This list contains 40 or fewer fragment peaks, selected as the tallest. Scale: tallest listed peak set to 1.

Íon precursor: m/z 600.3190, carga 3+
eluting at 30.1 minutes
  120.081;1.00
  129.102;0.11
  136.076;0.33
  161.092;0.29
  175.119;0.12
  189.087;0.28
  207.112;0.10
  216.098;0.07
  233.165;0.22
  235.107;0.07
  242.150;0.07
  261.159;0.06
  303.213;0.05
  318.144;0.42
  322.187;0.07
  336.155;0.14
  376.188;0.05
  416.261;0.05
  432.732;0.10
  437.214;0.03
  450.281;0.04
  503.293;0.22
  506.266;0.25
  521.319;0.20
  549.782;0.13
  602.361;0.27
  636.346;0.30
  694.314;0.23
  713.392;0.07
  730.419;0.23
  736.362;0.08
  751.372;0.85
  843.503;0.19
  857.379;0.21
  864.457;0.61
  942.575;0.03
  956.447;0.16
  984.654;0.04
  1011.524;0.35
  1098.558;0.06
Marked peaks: 175.119 y1 +R, 416.261 y3 +LQ, 503.293 y4 +S, 602.361 y5 +V, 730.419 y6 +Q, 843.503 y7 +L, 942.575 y8 +V, 322.187 b3 +LHA, 437.214 b4 +D, 694.314 b6 +QE, 857.379 b7 +Y, 956.447 b8 +V, 713.392 y6-17, 136.076 Y immonium
Likeliest peptide: LHADQEYVLQVSLQR - 99%
Modifications: none
Molecular formula: C79H127N23O25
Monoisotopic mass: 1797.9373 Da
Explained intensity: 27%
Taxon: Homo sapiens

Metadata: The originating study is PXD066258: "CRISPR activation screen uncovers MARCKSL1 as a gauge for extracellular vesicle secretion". Sample: Homo sapiens. Proteins were proteolysed with trypsin. Tandem mass spectra were obtained by HCD.